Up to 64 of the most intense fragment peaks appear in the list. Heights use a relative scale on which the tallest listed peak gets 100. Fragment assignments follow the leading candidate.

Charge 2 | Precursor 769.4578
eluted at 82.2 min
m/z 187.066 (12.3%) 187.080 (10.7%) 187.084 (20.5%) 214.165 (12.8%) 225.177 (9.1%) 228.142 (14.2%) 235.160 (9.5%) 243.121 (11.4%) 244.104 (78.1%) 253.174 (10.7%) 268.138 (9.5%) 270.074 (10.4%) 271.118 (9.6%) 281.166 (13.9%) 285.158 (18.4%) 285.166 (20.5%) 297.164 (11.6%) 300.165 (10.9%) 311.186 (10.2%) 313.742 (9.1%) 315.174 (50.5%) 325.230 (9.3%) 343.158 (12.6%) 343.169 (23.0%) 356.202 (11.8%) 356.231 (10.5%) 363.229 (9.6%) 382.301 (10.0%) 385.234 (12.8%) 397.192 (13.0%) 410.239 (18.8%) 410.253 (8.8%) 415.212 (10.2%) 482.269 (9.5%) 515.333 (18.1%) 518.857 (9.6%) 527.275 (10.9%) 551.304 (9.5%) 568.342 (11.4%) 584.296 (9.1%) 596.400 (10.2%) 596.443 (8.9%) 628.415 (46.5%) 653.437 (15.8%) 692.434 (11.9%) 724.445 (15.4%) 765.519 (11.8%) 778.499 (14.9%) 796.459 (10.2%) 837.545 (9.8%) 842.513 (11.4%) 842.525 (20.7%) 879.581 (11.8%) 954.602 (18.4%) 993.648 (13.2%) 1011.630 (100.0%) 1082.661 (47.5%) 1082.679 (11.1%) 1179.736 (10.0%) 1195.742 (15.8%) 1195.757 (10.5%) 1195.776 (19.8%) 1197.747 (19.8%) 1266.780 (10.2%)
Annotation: 515.333: y4, 628.415: y5 +L, 954.602: y8 +LNV, 1011.630: y9 +G, 1082.661: y10 +A, 1195.757: y11 +I, 343.158: b4, 527.275: b6 +IA, 584.296: b7 +G
Plausible peptides: {"DAGVIAGLNVLRIIN": "fairly confident, 90%"}
Calculated mass: 1536.8988 Da
Error: +1.5 ppm
Explained intensity: 26%
Backbone bonds with an ion: 6 of 14
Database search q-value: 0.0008
Observed mass: 1536.901 Da

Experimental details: Sample details: organism: adeno-associated virus (recombinant vector); strain: AAV serotype 5; material: purified recombinant AAV vector preparation. Cleaved with Asp-N. For these measurements the instrument was timsTOF fleX MALDI-2.